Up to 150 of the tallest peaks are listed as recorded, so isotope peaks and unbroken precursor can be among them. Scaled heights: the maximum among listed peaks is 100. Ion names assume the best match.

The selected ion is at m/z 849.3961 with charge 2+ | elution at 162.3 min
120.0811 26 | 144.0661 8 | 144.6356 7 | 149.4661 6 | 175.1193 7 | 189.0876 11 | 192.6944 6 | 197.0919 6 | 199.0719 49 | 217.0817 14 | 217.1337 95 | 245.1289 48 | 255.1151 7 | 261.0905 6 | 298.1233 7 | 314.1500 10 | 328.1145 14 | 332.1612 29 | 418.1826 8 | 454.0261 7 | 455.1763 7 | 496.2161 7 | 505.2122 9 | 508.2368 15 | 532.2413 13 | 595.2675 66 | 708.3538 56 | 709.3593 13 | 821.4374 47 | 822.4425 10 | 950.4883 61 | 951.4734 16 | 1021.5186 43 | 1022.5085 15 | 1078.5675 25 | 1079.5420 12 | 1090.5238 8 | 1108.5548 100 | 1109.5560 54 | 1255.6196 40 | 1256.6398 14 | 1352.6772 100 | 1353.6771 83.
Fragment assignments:
y1 +R: 175.1193
y4 +AMM: 508.2368
y5 +S: 595.2675
y6 +L: 708.3538
y7 +L: 821.4374
y8 +E: 950.4883
y9 +A: 1021.5186
y10 +S: 1108.5548
y11 +F: 1255.6196
y12 +P: 1352.6772
b2 +DT: 217.0817
b2-H2O: 199.0719
b3-H2O: 328.1145
a2: 189.0876
PF-CO internal: 217.1337
PF internal: 245.1289
PFS-H2O internal: 314.1500
PFS internal: 332.1612
PFSAE internal: 532.2413
Imm-F: 120.0811
y6 13C: 709.3593
y7 13C: 822.4425
y10 13C: 1109.5560
y12 13C: 1353.6771
Candidate peptides: {"DTEPFSAELLSAMMR": "near certain"}
Mods: none | Chemical formula: C72H116N18O25S2 | Monoisotopic mass: 1696.7800 Da | Mass error: -1.4 ppm | Share of listed intensity explained: 85% | Backbone bonds with an ion: 11 of 14 | Organism: Mus musculus | Observed mass: 1696.778 Da | Residues the ladder does not order: D1-T2, A12-M14

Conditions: organism=Mus musculus. The sample: material: whole brain lysate immunoprecipitate; treatment: anti-Gαo IP, GTPγS; dose: 100 µM nucleotide; extract: gel plug in-gel tryptic digest. Cleaved with trypsin. Instrument: Q Exactive Plus, HCD.